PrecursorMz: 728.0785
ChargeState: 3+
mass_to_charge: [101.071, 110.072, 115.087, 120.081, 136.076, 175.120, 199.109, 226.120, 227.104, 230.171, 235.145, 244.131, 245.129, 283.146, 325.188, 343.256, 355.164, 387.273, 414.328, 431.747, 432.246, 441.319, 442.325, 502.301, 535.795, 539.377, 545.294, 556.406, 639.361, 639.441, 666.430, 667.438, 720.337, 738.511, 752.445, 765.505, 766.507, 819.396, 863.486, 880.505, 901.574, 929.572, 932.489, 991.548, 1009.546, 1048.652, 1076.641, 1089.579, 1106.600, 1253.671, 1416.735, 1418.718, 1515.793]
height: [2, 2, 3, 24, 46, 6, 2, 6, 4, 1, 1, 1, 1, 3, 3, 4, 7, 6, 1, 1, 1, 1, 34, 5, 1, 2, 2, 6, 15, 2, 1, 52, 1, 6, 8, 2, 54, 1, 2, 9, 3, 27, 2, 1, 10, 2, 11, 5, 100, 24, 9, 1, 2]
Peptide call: (tmt)-LVPQVYFPEQIHDVIR (99%)
Mods: a TMT 6/10/11-plex tag on the N-terminus
Formula: C100[13C]4H161N24[15N]O26
Monoisotopic mass: 2181.2149 Da
Precursor mass error: -0.6 ppm
Bonds covered: 14 of 15
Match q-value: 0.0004
Protein's organism: Mus musculus
Precursor neutral mass: 2181.214 Da
Order taken from the database: V14-I15
Interpreted peaks: imm Q (101.071) | imm H (110.072) | imm F (120.081) | imm Y (136.076) | y1+ (175.120) | internal-PE-CO (199.109) | internal-PQ (226.120) | internal-PE (227.104) | cleaved tag (230.171) | internal-FP (245.129) | internal-VPQ (325.188) | b1+ (343.256) | internal-PEQ (355.164) | y3+ (387.273) | a2+ (414.328) | y7-H2O++ (431.747) | y7-NH3++ (432.246) | b2+ (442.325) | y4+ (502.301) | b3+ (539.377) | y9-NH3++ (545.294) | y5+ (639.361) | a4+ (639.441) | b4+ (667.438) | internal-PEQIHD (720.337) | a5+ (738.511) | y6+ (752.445) | b5+ (766.507) | y7-NH3+ (863.486) | y7+ (880.505) | a6+ (901.574) | b6+ (929.572) | y8+ (1009.546) | a7+ (1048.652) | b7+ (1076.641) | y9-NH3+ (1089.579) | y9+ (1106.600) | y10+ (1253.671) | y11+ (1416.735) | y12+ (1515.793)

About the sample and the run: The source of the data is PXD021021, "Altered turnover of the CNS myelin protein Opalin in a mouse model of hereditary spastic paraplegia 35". Species of origin: Mus musculus. Conditions of this sample: material: brain myelin; mixed conditions: wild type and FA2H knockout at 6, 13 and 17 months. Digestion was done with trypsin. Spectrometer: LTQ Orbitrap Velos. Fragments with a clear isotope pattern were recalculated as singly charged ions.